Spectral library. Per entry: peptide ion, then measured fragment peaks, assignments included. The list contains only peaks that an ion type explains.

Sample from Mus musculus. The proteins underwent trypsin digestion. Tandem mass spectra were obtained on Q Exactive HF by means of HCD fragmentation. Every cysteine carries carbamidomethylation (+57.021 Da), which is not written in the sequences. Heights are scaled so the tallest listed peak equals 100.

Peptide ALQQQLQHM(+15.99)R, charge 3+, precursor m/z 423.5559
1. 101.071|29 = Q immonium
2. 110.072|17 = H immonium
3. 112.087|5 = R-NH3 immonium
4. 157.134|100 = a2
5. 175.119|26 = y1
6. 185.129|26 = b2
7. 258.158|8 = y2-CH4SO
8. 322.155|9 = y2
9. 395.216|18 = y3-CH4SO
10. 406.199|5 = y6-NH3(2+)
11. 459.213|16 = y3
12. 470.229|16 = y7-NH3(2+)
13. 478.740|5 = y7(2+)
14. 523.274|17 = y4-CH4SO
15. 534.260|35 = y8-NH3(2+)
16. 542.770|5 = y8(2+)
17. 587.272|16 = y4
18. 636.359|13 = y5-CH4SO
19. 700.357|9 = y5
20. 764.419|11 = y6-CH4SO
21. 828.413|9 = y6
Assignment confidence: confident

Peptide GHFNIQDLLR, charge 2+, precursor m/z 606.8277
1. 101.071|4 = Q immonium
2. 110.072|19 = H immonium
3. 120.081|36 = F immonium
4. 167.093|26 = a2
5. 175.119|21 = y1
6. 195.088|100 = b2
7. 288.203|4 = y2
8. 324.145|7 = b3-H2O
9. 342.156|21 = b3
10. 401.287|19 = y3
11. 456.199|6 = b4
12. 516.314|5 = y4
13. 578.316|6 = y9(2+)
14. 598.314|4 = prec-NH3(2+)
15. 644.372|17 = y5
16. 757.455|11 = y6
17. 854.475|4 = y7-NH3
18. 871.499|39 = y7
19. 1001.541|4 = y8-NH3
20. 1018.568|71 = y8
Assignment confidence: confident

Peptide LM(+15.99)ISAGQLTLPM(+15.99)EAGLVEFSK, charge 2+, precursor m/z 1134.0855
1. 120.081|7 = F immonium
2. 129.102|10 = y1-H2O
3. 147.113|9 = y1
4. 197.129|7 = b2-CH4SO
5. 201.123|7 = internal-IS
6. 234.145|18 = y2
7. 261.127|100 = b2
8. 344.157|7 = internal-SAGQ
9. 348.159|7 = internal-M(+15.99)IS
10. 374.139|9 = internal-PM(+15.99)E
11. 374.211|36 = b3
12. 381.213|23 = y3
13. 419.196|11 = internal-M(+15.99)ISA
14. 443.232|12 = b4-H2O
15. 445.175|6 = internal-PM(+15.99)EA
16. 461.243|14 = b4
17. 468.282|6 = b5-CH4SO
18. 492.245|8 = y4-H2O
19. 510.256|33 = y4
20. 514.269|11 = b5-H2O
21. 532.280|10 = b5
22. 609.324|22 = y5
23. 615.277|7 = internal-PM(+15.99)EAGL
24. 653.362|19 = b7-CH4SO
25. 699.348|6 = b7-H2O
26. 717.360|17 = b7
27. 766.446|13 = b8-CH4SO
28. 779.433|22 = y7
29. 830.444|13 = b8
30. 850.468|15 = y8
31. 913.481|14 = b9-H2O
32. 931.492|10 = b9
33. 979.510|7 = y9
34. 1026.567|10 = b10-H2O
35. 1044.577|6 = b10
36. 1159.600|53 = y11-CH4SO
37. 1223.599|87 = y11
38. 1272.685|10 = y12-CH4SO
39. 1336.682|17 = y12
40. 1373.733|13 = y13-CH4SO
41. 1437.730|22 = y13
42. 1550.814|9 = y14
43. 1735.896|8 = y16
Assignment confidence: confident